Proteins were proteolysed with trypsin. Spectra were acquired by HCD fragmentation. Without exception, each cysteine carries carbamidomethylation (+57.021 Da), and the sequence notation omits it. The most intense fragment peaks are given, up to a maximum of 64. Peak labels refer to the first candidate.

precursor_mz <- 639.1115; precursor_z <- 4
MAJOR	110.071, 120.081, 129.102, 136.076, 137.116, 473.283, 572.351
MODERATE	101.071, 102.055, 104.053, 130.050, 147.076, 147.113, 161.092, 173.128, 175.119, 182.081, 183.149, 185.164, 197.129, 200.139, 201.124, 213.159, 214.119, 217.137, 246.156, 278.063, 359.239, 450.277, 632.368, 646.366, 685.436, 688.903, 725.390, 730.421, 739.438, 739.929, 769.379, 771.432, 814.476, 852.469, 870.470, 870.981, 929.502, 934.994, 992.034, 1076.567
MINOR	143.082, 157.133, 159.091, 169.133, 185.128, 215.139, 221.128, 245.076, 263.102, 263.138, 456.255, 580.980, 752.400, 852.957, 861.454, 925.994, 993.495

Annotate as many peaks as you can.
175.119 y1, 246.156 y2, 359.239 y3, 473.283 y4, 572.351 y5, 685.436 y6, 814.476 y7, 929.502 y8, 1076.567 y9, 129.102 b2 2+, 632.368 b11 2+, 688.903 b12 2+, 739.438 b13 2+, 870.470 b15 2+, 934.994 b16 2+, 456.255 y4-NH3, 730.421 b13-H2O 2+, 925.994 b16-H2O 2+, 157.133 IA-CO internal, 185.128 IA internal, 185.164 IV-CO internal, 197.129 IT-H2O internal, 213.159 IV internal, 214.119 VN internal, 215.139 IT internal, 245.076 DE internal, 263.102 FD internal, 101.071 Imm-Q, 102.055 Imm-E, 110.071 Imm-H, 120.081 Imm-F

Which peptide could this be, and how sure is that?
KKQKNIKHSGNITFDEIVNIAR
Conf.: very strong